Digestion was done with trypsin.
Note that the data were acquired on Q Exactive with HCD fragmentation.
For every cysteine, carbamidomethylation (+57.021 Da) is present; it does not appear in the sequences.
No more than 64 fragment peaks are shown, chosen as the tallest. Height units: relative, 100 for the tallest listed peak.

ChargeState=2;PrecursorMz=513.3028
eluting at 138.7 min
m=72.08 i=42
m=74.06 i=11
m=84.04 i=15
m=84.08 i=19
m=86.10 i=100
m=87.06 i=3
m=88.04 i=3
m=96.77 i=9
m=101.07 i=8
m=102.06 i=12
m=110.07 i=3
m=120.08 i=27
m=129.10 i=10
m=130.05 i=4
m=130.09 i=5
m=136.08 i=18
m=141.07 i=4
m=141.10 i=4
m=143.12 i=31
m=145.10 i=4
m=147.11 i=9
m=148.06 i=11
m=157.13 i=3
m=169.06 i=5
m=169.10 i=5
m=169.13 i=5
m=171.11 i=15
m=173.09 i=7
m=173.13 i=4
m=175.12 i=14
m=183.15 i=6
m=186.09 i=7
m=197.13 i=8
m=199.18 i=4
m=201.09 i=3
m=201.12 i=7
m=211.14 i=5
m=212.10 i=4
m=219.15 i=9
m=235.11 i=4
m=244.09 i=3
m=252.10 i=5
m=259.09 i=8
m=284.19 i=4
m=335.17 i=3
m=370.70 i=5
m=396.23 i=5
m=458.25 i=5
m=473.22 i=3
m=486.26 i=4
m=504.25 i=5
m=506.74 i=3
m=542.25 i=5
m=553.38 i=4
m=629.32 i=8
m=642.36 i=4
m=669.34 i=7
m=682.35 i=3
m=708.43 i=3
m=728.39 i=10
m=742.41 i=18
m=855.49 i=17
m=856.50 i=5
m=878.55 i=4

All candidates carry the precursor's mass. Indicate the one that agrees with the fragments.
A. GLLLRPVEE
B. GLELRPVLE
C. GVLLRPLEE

It's A: GLLLRPVEE. Compare the matched b and y ions: 9 for A, 4 for B and 2 for C.

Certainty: secure
Matched peaks: 72.08 (imm(V)); 84.04 (imm(E-H2O)); 86.10 (imm(L/I)); 102.06 (imm(E)); 130.05 (y1-H2O); 143.12 (a2); 148.06 (y1); 169.13 (int PV-CO); 171.11 (b2); 197.13 (int PV); 259.09 (y2-H2O); 284.19 (b3); 473.22 (y4); 553.38 (b5); 629.32 (y5); 742.41 (y6); 855.49 (y7); 878.55 (b8)